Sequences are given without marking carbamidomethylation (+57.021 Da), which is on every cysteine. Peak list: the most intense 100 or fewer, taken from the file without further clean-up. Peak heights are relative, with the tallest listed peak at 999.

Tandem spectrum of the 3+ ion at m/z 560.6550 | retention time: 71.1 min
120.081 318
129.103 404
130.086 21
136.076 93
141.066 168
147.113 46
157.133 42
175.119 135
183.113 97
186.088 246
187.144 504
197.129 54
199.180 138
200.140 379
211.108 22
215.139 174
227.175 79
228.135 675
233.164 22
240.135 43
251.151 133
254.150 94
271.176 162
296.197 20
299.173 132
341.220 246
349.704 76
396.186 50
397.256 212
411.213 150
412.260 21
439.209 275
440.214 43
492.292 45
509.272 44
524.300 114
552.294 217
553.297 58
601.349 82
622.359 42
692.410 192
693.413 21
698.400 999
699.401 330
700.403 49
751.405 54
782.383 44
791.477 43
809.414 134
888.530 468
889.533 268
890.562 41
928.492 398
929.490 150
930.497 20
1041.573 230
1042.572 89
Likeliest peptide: GGALLNIITEPGFHLK (very strong, 99%)
Mods: none; Elemental formula: C78H126N20O21; Monoisotopic mass: 1678.9406 Da; Cleavages seen: 9 of 15; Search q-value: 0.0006; Measured neutral mass: 1678.943 Da; Order not fixed by the main ion series: G1-A3, N6-I7, T9-E10, G12-F13, H14-L15
Peak labels: y(6) at 698.400, y(1)-H2O at 129.103, y(8) at 928.492, y(6) isotope at 699.401, F immonium at 120.081, internal-PGFH at 439.209, internal-LLN at 341.220, b(3) at 186.088, y(9) at 1041.573, internal-PGFHL at 552.294, y(3) at 397.256, a(4) at 271.176, y(8) isotope at 929.490, b(4) at 299.173, y(9) isotope at 1042.572, y(5) at 601.349, y(6)++ at 349.704, internal-PGFHL isotope at 553.297, y(6) 2nd isotope at 700.403, y(1) at 147.113, b(6)-NH3 at 509.272, internal-PGFH isotope at 440.214, b(7)-NH3 at 622.359, y(1)-NH3 at 130.086, b(5) at 412.260, y(8) 2nd isotope at 930.497
Probably co-isolated: TLLFGEKPVTVFGIR (3+), giving y(1) at 175.119, b(2) at 215.139, y(4) at 492.292, y(6) at 692.410, y(7) at 791.477, y(8) at 888.530

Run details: Source organism: Arabidopsis thaliana. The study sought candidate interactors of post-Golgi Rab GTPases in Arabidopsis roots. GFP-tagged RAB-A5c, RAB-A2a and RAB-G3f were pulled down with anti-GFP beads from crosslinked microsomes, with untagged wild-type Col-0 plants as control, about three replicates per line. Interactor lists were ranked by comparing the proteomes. Proteolysis was carried out with trypsin. The peptides were measured on Q Exactive.